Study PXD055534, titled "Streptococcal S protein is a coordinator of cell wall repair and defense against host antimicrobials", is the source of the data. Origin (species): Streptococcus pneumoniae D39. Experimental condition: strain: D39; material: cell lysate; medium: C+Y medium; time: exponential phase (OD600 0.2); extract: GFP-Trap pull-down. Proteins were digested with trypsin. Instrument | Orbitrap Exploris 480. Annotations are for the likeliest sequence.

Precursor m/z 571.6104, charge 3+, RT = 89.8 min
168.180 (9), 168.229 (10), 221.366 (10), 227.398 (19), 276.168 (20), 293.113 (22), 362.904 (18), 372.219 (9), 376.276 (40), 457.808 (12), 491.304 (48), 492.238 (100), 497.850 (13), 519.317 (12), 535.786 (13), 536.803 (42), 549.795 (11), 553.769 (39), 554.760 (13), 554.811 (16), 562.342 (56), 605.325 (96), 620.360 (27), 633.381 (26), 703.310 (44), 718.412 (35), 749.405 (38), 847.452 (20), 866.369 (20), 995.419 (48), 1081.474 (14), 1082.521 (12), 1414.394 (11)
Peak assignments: y2 +TR at 276.168 | y4 +SE at 492.238 | y5 +I at 605.325 | y6 +I at 718.412 | y7 +E at 847.452 | b7 at 703.310 | b8 +Y at 866.369 | b9 +E at 995.419 | b10++ +I at 554.760 | internal YE at 293.113
Peptide: KEDAAGMYEIISETR
Confidence: fairly confident
Could also be: none close
Modified residues: none
Chemical formula: C72H117N19O27S
Explained intensity: 45%
Bonds covered: 6 of 14
Source protein: RQC P-site tRNA stabilizing factor (rqcP, P64405)
Residues: 69-83
Species: Streptococcus pneumoniae
Precursor neutral mass: 1711.809 Da
Residues the ladder does not order: K1-M7, S12-E13, T14-R15